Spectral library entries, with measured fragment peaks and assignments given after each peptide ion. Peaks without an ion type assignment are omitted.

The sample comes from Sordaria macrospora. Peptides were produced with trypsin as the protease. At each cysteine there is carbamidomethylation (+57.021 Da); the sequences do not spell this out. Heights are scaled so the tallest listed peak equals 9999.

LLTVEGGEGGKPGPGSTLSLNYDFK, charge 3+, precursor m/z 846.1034
186.123 | 685 internal-GK
187.072 | 418 internal-EG
199.181 | 3974 a2
201.123 | 1634 internal-TV
215.139 | 373 internal-LT
227.175 | 3169 b2
229.118 | 417 internal-VE
243.144 | 645 internal-GGK
244.093 | 379 internal-EGG
294.181 | 3408 y2
310.213 | 3093 b3-H2O
328.223 | 2308 b3
330.166 | 590 internal-TVE
409.209 | 721 y3
409.281 | 1102 b4-H2O
443.252 | 684 internal-LTVE
538.324 | 370 b5-H2O
572.270 | 659 y4
686.315 | 1072 y5
799.389 | 355 y6
840.438 | 156 p-NH3 3+
886.431 | 1730 y7
999.521 | 262 y8
1046.499 | 274 y21-H2O 2+
1047.005 | 1312 y21-NH3 2+
1100.550 | 297 y9
1105.035 | 289 y22 2+
1155.560 | 386 y23 2+
1341.649 | 453 y12
1398.681 | 565 y13
1477.738 | 207 y14-H2O
1478.717 | 340 y14-NH3
1495.742 | 9999 y14
1737.877 | 1559 b19
1923.943 | 1782 y19
1980.963 | 8642 y20
2110.010 | 6738 y21
Match probability: 99%

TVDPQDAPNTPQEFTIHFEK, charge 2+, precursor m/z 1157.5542
173.126 | 788 a2
201.123 | 353 b2
213.087 | 267 internal-DP
226.119 | 2722 internal-PQ
244.093 | 383 internal-QD
285.134 | 559 internal-HF
313.151 | 535 internal-PNT
315.130 | 274 internal-QDA
316.149 | 768 b3
341.145 | 6098 internal-DPQ
384.186 | 556 internal-APNT
412.182 | 3650 internal-PQDA
423.222 | 1457 y3
456.172 | 2434 internal-DPQD
542.269 | 506 y4-H2O
560.282 | 3791 y4
638.280 | 543 b6-H2O
656.289 | 463 b6
673.367 | 909 y5
709.314 | 1914 b7-H2O
727.325 | 3410 b7
774.414 | 1197 y6
921.474 | 1312 y7
991.468 | 438 y17-NH3 2+
1039.460 | 400 b10
1275.637 | 3510 y10
1569.759 | 1260 y13-H2O
1587.779 | 9999 y13
1641.784 | 463 y14-NH3
1658.816 | 289 y14
1773.821 | 351 y15
Match probability: 99%